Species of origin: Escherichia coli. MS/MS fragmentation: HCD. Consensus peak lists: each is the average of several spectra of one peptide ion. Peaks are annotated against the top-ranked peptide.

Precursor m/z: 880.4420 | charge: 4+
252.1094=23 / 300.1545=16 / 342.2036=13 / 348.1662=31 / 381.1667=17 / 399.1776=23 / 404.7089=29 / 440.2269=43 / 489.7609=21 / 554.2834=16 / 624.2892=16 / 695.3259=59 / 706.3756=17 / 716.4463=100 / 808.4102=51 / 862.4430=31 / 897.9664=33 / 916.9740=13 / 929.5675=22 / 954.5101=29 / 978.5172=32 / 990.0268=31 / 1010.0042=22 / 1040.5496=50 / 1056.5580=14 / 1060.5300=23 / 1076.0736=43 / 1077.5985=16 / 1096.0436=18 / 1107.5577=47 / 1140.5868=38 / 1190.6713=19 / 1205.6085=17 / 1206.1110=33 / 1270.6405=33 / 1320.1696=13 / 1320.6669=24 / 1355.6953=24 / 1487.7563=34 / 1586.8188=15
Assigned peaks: 716.4463 is y(6) | 1320.6669 is y(23)^2 | 252.1094 is b(2) +HN | 399.1776 is b(3) +F | 624.2892 is b(5) +PQ | 695.3259 is b(6) +A | 348.1662 is b(6)^2 | 808.4102 is b(7) +I | 404.7089 is b(7)^2 | 440.2269 is b(8)^2 +A | 978.5172 is b(9) +V | 489.7609 is b(9)^2 | 1107.5577 is b(10) +E | 554.2834 is b(10)^2 | 381.1667 is b(3)-H2O | 300.1545 is AVE internal
Candidates, best first:
* HNFPQAIAVEMEATAIAHVC(+57.02)HN(+0.98)FNVPFVVVR | 0.65
* HNFPQAIAVEMEATAIAHVC(+57.02)HNFN(+0.98)VPFVVVR | 0.25
From protein: 5'-methylthioadenosine/S-adenosylhomocysteine nucleosidase (mtnN, P0AF12)